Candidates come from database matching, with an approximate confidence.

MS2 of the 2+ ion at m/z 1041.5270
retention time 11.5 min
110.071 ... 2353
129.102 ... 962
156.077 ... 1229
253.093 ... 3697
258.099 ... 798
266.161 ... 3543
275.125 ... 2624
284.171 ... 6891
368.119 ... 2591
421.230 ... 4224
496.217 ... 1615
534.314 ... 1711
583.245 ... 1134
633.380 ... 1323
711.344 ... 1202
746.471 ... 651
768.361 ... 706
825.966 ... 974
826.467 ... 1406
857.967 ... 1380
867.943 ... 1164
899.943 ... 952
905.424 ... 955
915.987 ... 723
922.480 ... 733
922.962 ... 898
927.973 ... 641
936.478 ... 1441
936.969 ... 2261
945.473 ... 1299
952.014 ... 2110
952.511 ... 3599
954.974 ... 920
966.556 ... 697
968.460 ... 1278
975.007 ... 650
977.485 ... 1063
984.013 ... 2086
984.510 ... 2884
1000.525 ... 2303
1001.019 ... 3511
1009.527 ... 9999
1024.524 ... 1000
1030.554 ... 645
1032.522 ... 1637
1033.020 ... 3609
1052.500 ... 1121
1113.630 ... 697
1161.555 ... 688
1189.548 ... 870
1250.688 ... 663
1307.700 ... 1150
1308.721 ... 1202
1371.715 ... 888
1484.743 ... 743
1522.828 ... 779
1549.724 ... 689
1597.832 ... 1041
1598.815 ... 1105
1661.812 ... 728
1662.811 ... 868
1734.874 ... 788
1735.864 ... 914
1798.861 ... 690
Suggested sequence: DHDKSKGHFHM[+15.9949]IVIHHK (firm, 99%)
Molecular formula: C92H140N30O24S; Monoisotopic mass: 2081.0377 Da; Precursor error: +0.8 ppm; Share of listed intensity explained: 76%; Protein: Semenogelin-2 (SEMG2, Q02383); Location: 115-131; Species: Homo sapiens; Residues whose order the peaks leave open: none
Annotation: prec-CH4SO++ (1009.527) | y2 (284.171) | y3 (421.230) | b2 (253.093) | prec-NH3++ (1033.020) | y16-CH4SO++ isotope (952.511) | y2-H2O (266.161) | y16++ isotope (984.510) | int(HH) (275.125) | b3 (368.119) | imm H (110.071) | y16-CH4SO++ (952.014) | y16++ (984.013) | y4 (534.314) | prec-H2O++ (1032.522) | b4 (496.217) | y14-CH4SO++ isotope (826.467) | y14++ (857.967) | y5 (633.380) | b16++ (968.460) | b6 (711.344) | b5 (583.245) | b9 (1052.500) | y14-CH4SO++ (825.966) | y1-H2O (129.102) | b8 (905.424) | b15++ (899.943) | b15-CH4SO isotope (1735.864) | y11 (1371.715) | b10 (1189.548) | b14 isotope (1662.811) | b15-CH4SO (1734.874) | y13-CH4SO (1522.828) | b13-CH4SO (1484.743) | b14 (1661.812) | b7 (768.361) | y8-CH4SO (966.556) | y9-CH4SO (1113.630) | b15 (1798.861) | a10 (1161.555) | y10-CH4SO (1250.688) | y6 (746.471) | y16-H2O++ (975.007) | y8 (1030.554)

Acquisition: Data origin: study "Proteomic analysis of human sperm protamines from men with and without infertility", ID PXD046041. The specimen is from Homo sapiens. Recorded for this sample: material: sperm; extract: acid-extracted protamines, gel bands of protamine 1 and 2. Digest: trypsin. Spectra from Orbitrap Fusion Lumos.